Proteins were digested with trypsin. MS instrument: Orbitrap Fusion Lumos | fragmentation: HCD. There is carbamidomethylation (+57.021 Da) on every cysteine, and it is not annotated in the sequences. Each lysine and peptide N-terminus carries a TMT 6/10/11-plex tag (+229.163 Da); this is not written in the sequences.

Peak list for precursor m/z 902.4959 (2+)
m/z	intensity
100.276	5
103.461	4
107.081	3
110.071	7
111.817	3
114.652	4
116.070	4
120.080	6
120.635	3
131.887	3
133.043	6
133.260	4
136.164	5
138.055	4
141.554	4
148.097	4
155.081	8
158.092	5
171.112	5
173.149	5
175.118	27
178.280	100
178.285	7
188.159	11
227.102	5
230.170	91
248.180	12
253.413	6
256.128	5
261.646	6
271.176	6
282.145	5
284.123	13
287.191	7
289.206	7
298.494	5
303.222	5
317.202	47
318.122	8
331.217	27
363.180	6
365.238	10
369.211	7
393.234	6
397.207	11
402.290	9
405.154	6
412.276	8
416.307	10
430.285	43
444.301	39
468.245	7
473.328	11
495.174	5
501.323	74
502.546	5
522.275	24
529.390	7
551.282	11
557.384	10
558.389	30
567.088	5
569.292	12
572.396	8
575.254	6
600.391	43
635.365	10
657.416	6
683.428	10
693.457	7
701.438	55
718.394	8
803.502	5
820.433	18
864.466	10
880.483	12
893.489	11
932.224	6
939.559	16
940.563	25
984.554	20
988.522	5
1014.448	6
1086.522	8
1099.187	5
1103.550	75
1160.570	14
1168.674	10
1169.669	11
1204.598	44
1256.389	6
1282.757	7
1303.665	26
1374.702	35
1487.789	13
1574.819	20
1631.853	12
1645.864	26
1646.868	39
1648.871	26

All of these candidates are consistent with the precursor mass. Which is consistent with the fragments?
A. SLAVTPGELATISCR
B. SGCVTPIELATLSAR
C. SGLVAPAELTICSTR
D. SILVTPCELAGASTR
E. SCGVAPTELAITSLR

A, namely SLAVTPGELATISCR. b and y ions matched: 14 for A, 3 for B, 5 for C, 5 for D and 3 for E.

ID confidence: 0.99
Annotated peaks:
ion	m/z
y1	175.118
y7	820.433
y10	1103.550
y11	1204.598
y12	1303.665
y13	1374.702
y14	1487.789
b1	317.202
b2	430.285
b3	501.323
b4	600.391
b5	701.438
b8	984.554
b10	1168.674
y1-NH3	158.092
y2-NH3	318.122
y3-NH3	405.154
y10-NH3	1086.522
b2-H2O	412.276
b5-H2O	683.428
a1	289.206
a2	402.290
a3	473.328
a4	572.396
parent-H2O 2+	893.489
internal PG	155.081
internal AV	171.112
internal TPG	256.128
internal PGE	284.123
internal AVTP	369.211
internal PGEL	397.207
internal PGELA	468.245
internal PGELAT	569.292
Imm-C(cam)	133.043
cleaved tag	230.170
b10 M+1	1169.669